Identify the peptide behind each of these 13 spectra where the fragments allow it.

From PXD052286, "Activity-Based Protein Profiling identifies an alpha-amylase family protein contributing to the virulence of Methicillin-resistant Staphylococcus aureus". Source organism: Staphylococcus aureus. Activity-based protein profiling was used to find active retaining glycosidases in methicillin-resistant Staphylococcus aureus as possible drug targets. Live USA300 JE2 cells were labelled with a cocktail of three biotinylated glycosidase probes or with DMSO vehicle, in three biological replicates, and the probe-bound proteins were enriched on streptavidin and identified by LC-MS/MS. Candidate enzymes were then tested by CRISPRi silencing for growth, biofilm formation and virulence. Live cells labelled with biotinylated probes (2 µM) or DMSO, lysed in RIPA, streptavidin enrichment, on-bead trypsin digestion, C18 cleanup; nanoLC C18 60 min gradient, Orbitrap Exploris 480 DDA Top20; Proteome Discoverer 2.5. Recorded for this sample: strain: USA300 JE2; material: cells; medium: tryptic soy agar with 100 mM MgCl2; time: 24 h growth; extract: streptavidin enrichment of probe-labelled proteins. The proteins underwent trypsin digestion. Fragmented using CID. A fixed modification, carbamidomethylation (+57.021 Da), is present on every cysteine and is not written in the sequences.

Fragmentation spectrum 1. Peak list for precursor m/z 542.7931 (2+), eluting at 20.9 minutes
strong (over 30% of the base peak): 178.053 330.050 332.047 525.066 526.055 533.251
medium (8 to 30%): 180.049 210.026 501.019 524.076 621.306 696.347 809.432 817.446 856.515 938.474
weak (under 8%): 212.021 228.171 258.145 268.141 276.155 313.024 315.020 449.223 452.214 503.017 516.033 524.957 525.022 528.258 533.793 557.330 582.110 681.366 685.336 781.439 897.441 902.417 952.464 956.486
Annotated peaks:
276.155,y(2)
557.330,y(5)
817.446,y(7)
268.141,b(2)
528.258,b(4)
696.347,b(6)
809.432,b(7)
938.474,b(8)
258.145,y(2)-18
781.439,a(7)
533.793,precursor-18^2
Shortlist:
1. [Gln->pyro-Glu]-QRPYPALEK	0.90
PTMs: cyclisation to pyroglutamate on the N-terminus
Share of listed intensity explained: 15%

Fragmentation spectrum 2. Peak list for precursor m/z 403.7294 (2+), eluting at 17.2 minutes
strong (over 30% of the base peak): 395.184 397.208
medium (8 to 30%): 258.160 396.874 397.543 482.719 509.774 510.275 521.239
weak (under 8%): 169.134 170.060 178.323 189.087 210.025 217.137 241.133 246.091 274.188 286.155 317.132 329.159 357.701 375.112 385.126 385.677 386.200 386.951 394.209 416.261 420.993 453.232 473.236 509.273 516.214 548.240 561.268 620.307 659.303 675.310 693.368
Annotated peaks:
416.261,y(4)
693.368,y(7)
286.155,y(3)-17
Shortlist:
1. IGGYIAGR	0.90
PTMs: none
Share of listed intensity explained: 3%

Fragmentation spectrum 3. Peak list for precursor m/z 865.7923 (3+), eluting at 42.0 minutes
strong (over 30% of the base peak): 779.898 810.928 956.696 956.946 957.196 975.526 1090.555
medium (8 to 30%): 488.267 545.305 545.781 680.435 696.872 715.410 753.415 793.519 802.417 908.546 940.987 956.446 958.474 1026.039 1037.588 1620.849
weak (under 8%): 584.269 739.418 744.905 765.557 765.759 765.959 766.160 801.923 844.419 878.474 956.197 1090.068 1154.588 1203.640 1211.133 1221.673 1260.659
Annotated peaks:
545.305,y(4)
715.410,y(6)
878.474,y(7)
975.526,y(8)
488.267,y(8)^2
1090.555,y(9)
545.781,y(9)^2
1203.640,y(10)
1260.659,y(11)
779.898,y(14)^2
844.419,y(15)^2
958.474,y(17)^2
680.435,b(6)
793.519,b(7)
908.546,b(8)
1037.588,b(9)
1221.673,b(11)
696.872,b(13)^2
753.415,b(14)^2
1620.849,b(15)
810.928,b(15)^2
940.987,b(17)^2
1026.039,b(19)^2
1090.068,b(20)^2
1154.588,b(21)^2
1211.133,b(22)^2
744.905,b(14)-17^2
801.923,b(15)-18^2
802.417,b(15)-17^2
584.269,PSNGLD internal
Shortlist:
1. KPEILVLDEPSNGLDPYGIQELR	0.99
PTMs: none
Share of listed intensity explained: 77%

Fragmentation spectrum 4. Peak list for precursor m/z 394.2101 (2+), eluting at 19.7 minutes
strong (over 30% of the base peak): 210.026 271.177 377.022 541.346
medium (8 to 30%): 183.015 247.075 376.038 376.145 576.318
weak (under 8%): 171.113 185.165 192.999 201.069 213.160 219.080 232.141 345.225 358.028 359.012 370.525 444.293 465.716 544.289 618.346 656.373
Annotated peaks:
232.141,y(2)
345.225,y(3)
444.293,y(4)
541.346,y(5)
271.177,y(5)^2
656.373,y(6)
247.075,b(2)
219.080,a(2)
Shortlist:
1. MDPVIGR	0.99
PTMs: none
Share of listed intensity explained: 34%

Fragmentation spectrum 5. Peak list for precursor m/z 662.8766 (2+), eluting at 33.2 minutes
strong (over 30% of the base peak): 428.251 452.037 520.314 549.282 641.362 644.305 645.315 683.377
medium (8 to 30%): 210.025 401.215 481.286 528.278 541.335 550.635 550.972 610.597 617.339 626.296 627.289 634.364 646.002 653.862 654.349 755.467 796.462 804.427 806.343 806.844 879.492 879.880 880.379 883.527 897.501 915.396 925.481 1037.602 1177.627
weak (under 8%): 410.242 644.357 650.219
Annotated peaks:
428.251,y(4)
541.335,y(5)
755.467,y(7)
883.527,y(8)
683.377,b(6)
897.501,b(8)
410.242,y(4)-18
879.492,b(8)-18
Shortlist:
1. VNDIQLTIPSPK	0.90
PTMs: none
Share of listed intensity explained: 19%

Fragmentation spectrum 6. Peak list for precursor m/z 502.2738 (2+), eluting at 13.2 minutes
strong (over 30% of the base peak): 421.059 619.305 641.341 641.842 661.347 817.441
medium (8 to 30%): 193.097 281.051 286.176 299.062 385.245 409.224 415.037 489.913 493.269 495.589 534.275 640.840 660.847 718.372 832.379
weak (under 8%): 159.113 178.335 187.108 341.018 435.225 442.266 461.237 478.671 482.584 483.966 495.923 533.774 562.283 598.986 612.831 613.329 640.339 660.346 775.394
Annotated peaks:
461.237,y(4)
562.283,y(5)
619.305,y(6)
718.372,y(7)
817.441,y(8)
409.224,y(8)^2
187.108,b(2)
286.176,b(3)
385.245,b(4)
442.266,b(5)
159.113,a(2)
493.269,precursor-18^2
Shortlist:
1. SVVVGTGEQK	0.99
PTMs: none
Share of listed intensity explained: 29%

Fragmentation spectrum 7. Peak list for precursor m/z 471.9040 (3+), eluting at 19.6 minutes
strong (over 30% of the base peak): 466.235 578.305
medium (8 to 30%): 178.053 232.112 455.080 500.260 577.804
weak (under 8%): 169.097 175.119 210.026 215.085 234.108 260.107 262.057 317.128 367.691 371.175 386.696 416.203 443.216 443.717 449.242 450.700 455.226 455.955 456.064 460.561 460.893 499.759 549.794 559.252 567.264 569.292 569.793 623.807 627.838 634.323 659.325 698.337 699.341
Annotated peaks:
634.323,y(5)
443.216,y(7)^2
499.759,y(8)^2
577.804,y(10)^2
260.107,b(2)
317.128,b(3)
569.292,y(10)-17^2
232.112,a(2)
Shortlist:
1. CVGVINHDMIQK	0.90
PTMs: only the fixed ones
Share of listed intensity explained: 21%

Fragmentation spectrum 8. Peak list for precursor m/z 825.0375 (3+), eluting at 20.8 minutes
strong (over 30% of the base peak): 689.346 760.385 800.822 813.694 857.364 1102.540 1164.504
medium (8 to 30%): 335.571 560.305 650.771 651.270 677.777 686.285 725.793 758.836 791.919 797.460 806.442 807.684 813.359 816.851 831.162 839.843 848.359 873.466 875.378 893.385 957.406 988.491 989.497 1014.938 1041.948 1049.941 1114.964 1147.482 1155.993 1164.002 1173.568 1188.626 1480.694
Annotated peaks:
560.305,y(5)
689.346,y(6)
760.385,y(7)
873.466,y(8)
988.491,y(9)
1102.540,y(10)
1173.568,y(11)
650.771,b(12)^2
686.285,b(13)^2
800.822,b(15)^2
857.364,b(16)^2
957.406,b(18)^2
1049.941,b(20)^2
1164.002,b(22)^2
677.777,b(13)-17^2
848.359,b(16)-18^2
651.270,b(12)^2 isotope
1164.504,b(22)^2 isotope
Shortlist:
1. LEDTHSEGSTQDANDLAENAEVK	0.90
PTMs: none
Share of listed intensity explained: 60%

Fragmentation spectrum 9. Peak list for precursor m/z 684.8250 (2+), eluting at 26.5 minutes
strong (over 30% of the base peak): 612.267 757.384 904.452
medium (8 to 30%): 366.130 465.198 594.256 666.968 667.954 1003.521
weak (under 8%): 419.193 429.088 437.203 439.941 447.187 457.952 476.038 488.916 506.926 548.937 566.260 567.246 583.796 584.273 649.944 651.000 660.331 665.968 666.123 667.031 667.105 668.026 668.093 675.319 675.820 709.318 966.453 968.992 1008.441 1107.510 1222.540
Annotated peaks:
660.331,y(6)
757.384,y(7)
904.452,y(8)
1003.521,y(9)
583.796,y(10)^2
366.130,b(3)
465.198,b(4)
612.267,b(5)
709.318,b(6)
1008.441,b(9)
1107.510,b(10)
1222.540,b(11)
447.187,b(4)-18
594.256,b(5)-18
437.203,a(4)
584.273,a(5)
675.820,precursor-18^2
Shortlist:
1. SDYVFPGNQVDK	0.99
PTMs: none
Share of listed intensity explained: 81%

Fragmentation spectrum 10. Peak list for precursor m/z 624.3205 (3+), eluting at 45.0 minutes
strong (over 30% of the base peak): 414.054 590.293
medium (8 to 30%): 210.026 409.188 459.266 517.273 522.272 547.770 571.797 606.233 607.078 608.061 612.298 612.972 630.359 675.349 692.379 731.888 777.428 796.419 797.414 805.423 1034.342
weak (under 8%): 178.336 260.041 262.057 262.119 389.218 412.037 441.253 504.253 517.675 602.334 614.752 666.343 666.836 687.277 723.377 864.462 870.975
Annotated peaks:
517.273,y(5)
630.359,y(6)
777.428,y(7)
389.218,y(7)^2
864.462,y(8)
590.293,y(11)^2
675.349,y(13)^2
731.888,y(14)^2
805.423,y(15)^2
262.119,b(2)
409.188,b(3)
522.272,b(4)
692.379,b(6)
666.343,y(13)-18^2
666.836,y(13)-17^2
723.377,y(14)-17^2
796.419,y(15)-18^2
Shortlist:
1. NFFIGLSNNSFLNNAAK	0.99
PTMs: none
Share of listed intensity explained: 44%

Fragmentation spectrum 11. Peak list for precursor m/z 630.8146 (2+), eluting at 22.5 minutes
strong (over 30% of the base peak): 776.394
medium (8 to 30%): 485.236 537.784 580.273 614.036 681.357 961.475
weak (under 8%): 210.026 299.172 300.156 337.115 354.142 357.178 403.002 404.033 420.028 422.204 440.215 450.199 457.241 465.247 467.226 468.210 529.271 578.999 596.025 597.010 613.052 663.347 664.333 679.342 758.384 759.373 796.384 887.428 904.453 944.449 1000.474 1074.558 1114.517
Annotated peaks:
961.475,y(8)
1074.558,y(9)
537.784,y(9)^2
944.449,y(8)-17
529.271,y(9)-17^2
Shortlist:
1. WILCPICGNK	0.90
PTMs: only the fixed ones
Share of listed intensity explained: 16%

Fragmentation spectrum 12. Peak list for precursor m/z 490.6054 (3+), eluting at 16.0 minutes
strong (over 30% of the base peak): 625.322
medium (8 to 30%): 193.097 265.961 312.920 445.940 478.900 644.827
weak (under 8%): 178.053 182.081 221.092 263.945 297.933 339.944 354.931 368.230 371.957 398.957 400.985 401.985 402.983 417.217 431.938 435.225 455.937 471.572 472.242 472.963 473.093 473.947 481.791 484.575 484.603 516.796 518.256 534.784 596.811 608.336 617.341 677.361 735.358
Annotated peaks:
368.230,y(6)^2
617.341,y(10)^2
735.358,b(6)
608.336,y(10)-18^2
677.361,y(11)-17^2
484.603,precursor-18^3
Shortlist:
1. VHVFDHPLIQHK	0.60

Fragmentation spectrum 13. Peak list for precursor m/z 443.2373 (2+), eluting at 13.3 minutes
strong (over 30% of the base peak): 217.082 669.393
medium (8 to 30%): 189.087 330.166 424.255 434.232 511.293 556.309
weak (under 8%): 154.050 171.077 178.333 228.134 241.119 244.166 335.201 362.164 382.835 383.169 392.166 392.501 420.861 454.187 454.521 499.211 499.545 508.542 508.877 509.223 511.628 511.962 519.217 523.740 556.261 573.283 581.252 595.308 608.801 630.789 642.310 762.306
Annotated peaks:
244.166,y(2)
556.309,y(5)
669.393,y(6)
335.201,y(6)^2
217.082,b(2)
330.166,b(3)
642.310,b(6)
424.255,y(4)-18
189.087,a(2)
434.232,precursor-18^2
228.134,LN internal
Shortlist:
1. SELNPTPK	0.90
PTMs: none
Share of listed intensity explained: 72%